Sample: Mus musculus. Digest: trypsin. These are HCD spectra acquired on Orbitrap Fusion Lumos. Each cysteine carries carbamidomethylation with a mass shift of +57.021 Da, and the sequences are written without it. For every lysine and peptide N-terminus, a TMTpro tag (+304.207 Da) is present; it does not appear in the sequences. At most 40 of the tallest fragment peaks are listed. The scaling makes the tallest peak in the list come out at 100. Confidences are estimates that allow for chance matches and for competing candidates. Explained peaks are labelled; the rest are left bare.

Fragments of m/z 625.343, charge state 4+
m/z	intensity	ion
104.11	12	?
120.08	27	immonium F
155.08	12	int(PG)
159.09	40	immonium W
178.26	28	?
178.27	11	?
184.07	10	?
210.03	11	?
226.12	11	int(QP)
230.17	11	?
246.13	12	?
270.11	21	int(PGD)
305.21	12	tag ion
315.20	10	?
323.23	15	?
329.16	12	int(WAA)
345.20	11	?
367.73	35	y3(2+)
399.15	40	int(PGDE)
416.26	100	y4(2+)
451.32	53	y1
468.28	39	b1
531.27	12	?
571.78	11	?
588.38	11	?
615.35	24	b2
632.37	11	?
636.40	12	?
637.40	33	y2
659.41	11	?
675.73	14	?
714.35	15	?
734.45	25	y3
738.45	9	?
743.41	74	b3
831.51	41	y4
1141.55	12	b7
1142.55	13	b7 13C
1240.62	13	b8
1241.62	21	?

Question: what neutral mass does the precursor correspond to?
Subtract 1.00728 from the m/z and multiply the result by 4: 2497.343 Da.

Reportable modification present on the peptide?
None to report.

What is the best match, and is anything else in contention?
- YFQPGDEVWAAVPPWK, 0.99